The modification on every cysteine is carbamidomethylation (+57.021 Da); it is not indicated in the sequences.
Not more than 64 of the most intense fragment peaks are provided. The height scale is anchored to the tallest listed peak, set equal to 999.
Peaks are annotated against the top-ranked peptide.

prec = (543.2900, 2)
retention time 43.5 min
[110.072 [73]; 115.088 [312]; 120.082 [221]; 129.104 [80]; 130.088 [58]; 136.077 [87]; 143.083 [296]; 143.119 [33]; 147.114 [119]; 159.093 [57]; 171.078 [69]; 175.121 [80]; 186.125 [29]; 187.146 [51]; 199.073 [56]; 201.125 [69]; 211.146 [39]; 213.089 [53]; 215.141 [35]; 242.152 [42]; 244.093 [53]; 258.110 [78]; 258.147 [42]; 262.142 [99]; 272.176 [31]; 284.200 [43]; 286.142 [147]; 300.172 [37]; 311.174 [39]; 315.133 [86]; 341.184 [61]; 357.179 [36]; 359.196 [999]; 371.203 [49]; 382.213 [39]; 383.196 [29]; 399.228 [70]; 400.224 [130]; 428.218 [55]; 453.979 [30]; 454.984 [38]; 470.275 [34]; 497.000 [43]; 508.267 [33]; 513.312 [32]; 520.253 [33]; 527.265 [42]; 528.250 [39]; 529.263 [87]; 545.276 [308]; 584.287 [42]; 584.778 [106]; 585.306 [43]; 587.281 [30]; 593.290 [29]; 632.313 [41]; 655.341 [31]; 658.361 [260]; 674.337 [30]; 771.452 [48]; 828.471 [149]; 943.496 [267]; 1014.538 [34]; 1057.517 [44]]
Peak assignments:
359.196,y3
115.088,a2
545.276,y4
143.083,b2
943.496,y8
658.361,y5
828.471,y7
286.142,int(DGI)
400.224,a5
147.114,y1
262.142,y2
315.133,b4
129.104,y1-H2O
258.110,b3
399.228,int(DGIL)
341.184,y3-H2O
130.088,y1-NH3
159.093,imm W
428.218,b5
213.089,int(PD)
244.093,int(ADG)
771.452,y6
284.200,int(GIL)
527.265,y4-H2O
528.250,y4-NH3
300.172,int(LW)
357.179,int(ADGI)
1014.538,y9
272.176,int(LW-CO)
Best hit: AADGILWPDK
Probability correct: 0.99
Other candidates: -
Modified residues: none
Chemical formula: C50H76N12O15
Calculated monoisotopic mass: 1084.5553 Da
Bonds covered: 9 of 9
Source protein: Procollagen-lysine,2-oxoglutarate 5-dioxygenase 2 (PLOD2, O00469)
Location: 139-148
Measured neutral mass: 1084.565 Da
Order taken from the database: none

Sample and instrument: Taxon: Homo sapiens. Tandem mass spectra were obtained by HCD.